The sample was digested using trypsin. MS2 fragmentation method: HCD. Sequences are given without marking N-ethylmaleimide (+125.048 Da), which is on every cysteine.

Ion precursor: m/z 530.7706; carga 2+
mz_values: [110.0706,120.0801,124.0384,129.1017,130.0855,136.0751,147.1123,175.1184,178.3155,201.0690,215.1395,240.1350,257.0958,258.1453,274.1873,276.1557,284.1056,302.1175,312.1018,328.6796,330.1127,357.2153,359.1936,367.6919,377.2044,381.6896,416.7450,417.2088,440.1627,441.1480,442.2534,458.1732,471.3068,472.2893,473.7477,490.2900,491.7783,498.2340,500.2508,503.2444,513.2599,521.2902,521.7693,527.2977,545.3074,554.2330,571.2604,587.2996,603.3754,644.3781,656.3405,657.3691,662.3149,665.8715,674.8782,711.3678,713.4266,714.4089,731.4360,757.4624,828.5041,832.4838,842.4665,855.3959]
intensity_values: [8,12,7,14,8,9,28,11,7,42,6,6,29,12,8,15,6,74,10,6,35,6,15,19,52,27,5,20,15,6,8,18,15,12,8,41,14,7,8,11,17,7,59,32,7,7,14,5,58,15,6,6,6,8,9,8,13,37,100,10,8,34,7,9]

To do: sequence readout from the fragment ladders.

The uncharged mass of the precursor at m/z 530.7706 (2+) is 1059.527 Da.

Starting from water plus a proton (19.018), the y series reads from the C-terminus:
y1 147.1123: +128.0945 = K
y2 276.1557: +129.0434 = E
y3 377.2044: +101.0487 = T
y4 490.2900: +113.0856 = L/I
y5 603.3754: +113.0854 = L/I
y6 731.4360: +128.0606 = Q
y7 832.4838: +101.0478 = T
Final y -> MH+: 228.05 = C(+125.05)

b fragments, read from the N-terminus, starting with one proton (1.007):
b2 330.1127: +329.1054 = possibly C(+125.05) + T
b3 458.1732: +128.0605 = Q
b4 571.2604: +113.0872 = L/I

With a calculated mass of 1059.527 Da, CTQLLTEK is the matched peptide. Caveat: nothing in these steps tells L from I.

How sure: 99%
Fragment assignments: 129.1017 (y(1)-H2O) | 130.0855 (y(1)-NH3) | 147.1123 (y(1)) | 201.0690 (a(1)) | 215.1395 (internal LT) | 258.1453 (y(2)-H2O) | 276.1557 (y(2)) | 302.1175 (a(2)) | 312.1018 (b(2)-H2O) | 330.1127 (b(2)) | 357.2153 (y(6)-H2O^2+) | 359.1936 (y(3)-H2O) | 377.2044 (y(3)) | 416.7450 (y(7)^2+) | 440.1627 (b(3)-H2O) | 441.1480 (b(3)-NH3) | 458.1732 (b(3)) | 490.2900 (y(4)) | 521.7693 (p-H2O^2+) | 554.2330 (b(4)-NH3) | 571.2604 (b(4)) | 603.3754 (y(5)) | 713.4266 (y(6)-H2O) | 714.4089 (y(6)-NH3) | 731.4360 (y(6)) | 832.4838 (y(7))